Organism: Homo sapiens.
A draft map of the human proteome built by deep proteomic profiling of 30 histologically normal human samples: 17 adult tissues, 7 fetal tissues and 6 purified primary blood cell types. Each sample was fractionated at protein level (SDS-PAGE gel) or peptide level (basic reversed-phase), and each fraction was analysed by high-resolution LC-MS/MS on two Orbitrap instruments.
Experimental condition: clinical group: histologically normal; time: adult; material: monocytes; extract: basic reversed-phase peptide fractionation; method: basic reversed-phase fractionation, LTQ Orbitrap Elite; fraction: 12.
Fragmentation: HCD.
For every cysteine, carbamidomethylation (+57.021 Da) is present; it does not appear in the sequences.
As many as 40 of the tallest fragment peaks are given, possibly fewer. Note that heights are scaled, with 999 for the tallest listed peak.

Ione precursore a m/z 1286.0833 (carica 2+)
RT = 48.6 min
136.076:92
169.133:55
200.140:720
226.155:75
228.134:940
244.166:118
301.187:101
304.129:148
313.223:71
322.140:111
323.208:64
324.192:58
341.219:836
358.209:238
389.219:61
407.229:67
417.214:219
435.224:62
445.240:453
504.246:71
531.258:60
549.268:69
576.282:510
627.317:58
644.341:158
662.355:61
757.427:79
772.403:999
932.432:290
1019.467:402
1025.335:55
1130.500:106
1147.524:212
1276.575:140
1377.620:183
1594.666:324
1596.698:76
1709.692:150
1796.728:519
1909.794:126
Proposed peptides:
  NLIYGTISDGCTEQSCPVMSGGPK | 99%
Modifications: only the fixed ones | Formula: C106H171N29O39S3 | Species: Homo sapiens | Observed mass: 2570.152 Da | Order not fixed by the main ion series: N1-L2, Y4-T6, G10-C11, P17-V18, P23-K24
Ion assignments:
ion	m/z
imm. Y	136.076
a(2)	200.140
y(2)-H2O	226.155
b(2)	228.134
y(2)	244.166
y(3)	301.187
internal YGT-H2O	304.129
a(3)	313.223
internal YGT	322.140
b(3)-H2O	323.208
b(3)-NH3	324.192
b(3)	341.219
y(4)	358.209
internal IYGT	435.224
y(5)	445.240
y(6)	576.282
b(6)-H2O	644.341
b(6)	662.355
b(7)-H2O	757.427
y(8)	772.403
y(9)	932.432
y(10)	1019.467
y(11)-NH3	1130.500
y(11)	1147.524
y(12)	1276.575
y(13)	1377.620
y(15)	1594.666
y(16)	1709.692
y(17)	1796.728
y(18)	1909.794